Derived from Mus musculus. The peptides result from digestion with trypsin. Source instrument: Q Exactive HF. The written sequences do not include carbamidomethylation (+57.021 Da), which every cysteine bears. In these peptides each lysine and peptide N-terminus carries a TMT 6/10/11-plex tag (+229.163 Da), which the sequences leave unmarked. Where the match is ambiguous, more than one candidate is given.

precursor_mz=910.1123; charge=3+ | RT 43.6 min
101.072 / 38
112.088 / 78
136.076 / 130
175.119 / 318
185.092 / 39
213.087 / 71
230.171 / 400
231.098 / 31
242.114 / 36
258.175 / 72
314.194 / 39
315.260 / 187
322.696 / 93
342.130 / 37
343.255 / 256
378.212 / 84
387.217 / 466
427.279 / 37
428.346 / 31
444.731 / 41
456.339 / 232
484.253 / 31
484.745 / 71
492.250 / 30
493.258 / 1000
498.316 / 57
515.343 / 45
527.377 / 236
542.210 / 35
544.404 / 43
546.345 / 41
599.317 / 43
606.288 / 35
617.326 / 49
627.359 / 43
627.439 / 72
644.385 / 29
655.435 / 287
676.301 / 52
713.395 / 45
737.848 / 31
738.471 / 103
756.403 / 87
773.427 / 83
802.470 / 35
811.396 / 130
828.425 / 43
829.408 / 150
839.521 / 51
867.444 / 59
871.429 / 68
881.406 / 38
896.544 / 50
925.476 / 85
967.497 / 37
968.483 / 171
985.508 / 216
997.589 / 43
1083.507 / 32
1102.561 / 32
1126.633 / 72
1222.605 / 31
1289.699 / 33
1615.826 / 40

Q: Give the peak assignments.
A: 175.119 y1; 515.343 y4; 258.175 y4++; 644.385 y5; 322.696 y5++; 773.427 y6; 387.217 y6++; 444.731 y7++; 985.508 y8; 493.258 y8++; 343.255 b1; 456.339 b2; 527.377 b3; 655.435 b4; 802.470 b5; 314.194 y2-NH3; 427.279 y3-NH3; 498.316 y4-NH3; 627.359 y5-NH3; 756.403 y6-NH3; 378.212 y6-H2O++; 871.429 y7-NH3; 967.497 y8-H2O; 968.483 y8-NH3; 484.253 y8-H2O++; 484.745 y8-NH3++; 1083.507 y9-NH3; 606.288 y10-NH3++; 738.471 b5-CH4SO; 839.521 b6-CH4SO; 896.544 b7-CH4SO; 997.589 b8-CH4SO; 1126.633 b9-CH4SO; 1289.699 b10-CH4SO; 315.260 a1; 428.346 a2; 627.439 a4; 185.092 int(DP-CO); 213.087 int(DP); 231.098 int(TE); 342.130 int(PDE); 542.210 int(PDEEA); 101.072 imm(Q); 112.088 imm(R-NH3); 136.076 imm(Y); 230.171 tag ion

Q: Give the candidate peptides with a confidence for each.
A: ILAQM(ox)TGTEYM(ox)QDPDEEALRR
How sure: secure
Lower-ranked matches: nothing close

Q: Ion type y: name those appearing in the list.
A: y1, y4, y5, y6, y7 and y8.

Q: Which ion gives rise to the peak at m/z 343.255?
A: mz=343.255; ion=b1; description=the first residue (I), charge 1+